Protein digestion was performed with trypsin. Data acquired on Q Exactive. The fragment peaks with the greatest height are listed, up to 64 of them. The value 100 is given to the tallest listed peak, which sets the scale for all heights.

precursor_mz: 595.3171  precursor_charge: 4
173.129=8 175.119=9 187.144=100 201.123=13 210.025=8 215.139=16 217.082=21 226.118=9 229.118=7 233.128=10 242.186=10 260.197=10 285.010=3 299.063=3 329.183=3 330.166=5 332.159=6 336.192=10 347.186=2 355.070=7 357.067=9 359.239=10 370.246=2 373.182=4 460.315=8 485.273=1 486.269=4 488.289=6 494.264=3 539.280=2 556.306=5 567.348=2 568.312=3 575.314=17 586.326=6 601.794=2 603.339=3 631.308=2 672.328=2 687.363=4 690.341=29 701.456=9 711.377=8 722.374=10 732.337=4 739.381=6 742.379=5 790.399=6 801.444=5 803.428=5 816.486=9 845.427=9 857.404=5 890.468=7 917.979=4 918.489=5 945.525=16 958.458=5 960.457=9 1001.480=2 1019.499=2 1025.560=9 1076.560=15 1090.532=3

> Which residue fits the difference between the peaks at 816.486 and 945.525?
The separation is 129.039, consistent with glutamate (E) at residue mass 129.043.

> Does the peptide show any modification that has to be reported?
Negative.

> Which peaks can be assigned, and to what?
y3²⁺ 187.14
b2 215.14
y2-H2O 242.19
y2 260.20
int. LQS 329.18
int. LSE 330.17
int. LKQ 370.25
y4 460.32
y6 701.46
y13²⁺ 739.38
y7 816.49
y15-NH3²⁺ 845.43
y16²⁺ 917.98
y16²⁺ isotope 918.49
y8 945.53
y9 1076.56

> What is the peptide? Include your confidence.
TLSELKQTSADKMEDLQSLLK
ID confidence: almost certain
Alternatives: n/a

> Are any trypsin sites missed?
2 skipped, after K6 and K12.

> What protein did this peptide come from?
Leucine-rich repeat-containing protein DDB_G0290503 isoform X1 (LOC106569441, A0ABM3CUI0), residues 985 to 1005.

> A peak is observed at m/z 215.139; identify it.
You are looking at b2 at m/z 215.139, which corresponds to the first 2 residues (TL), charge 1+.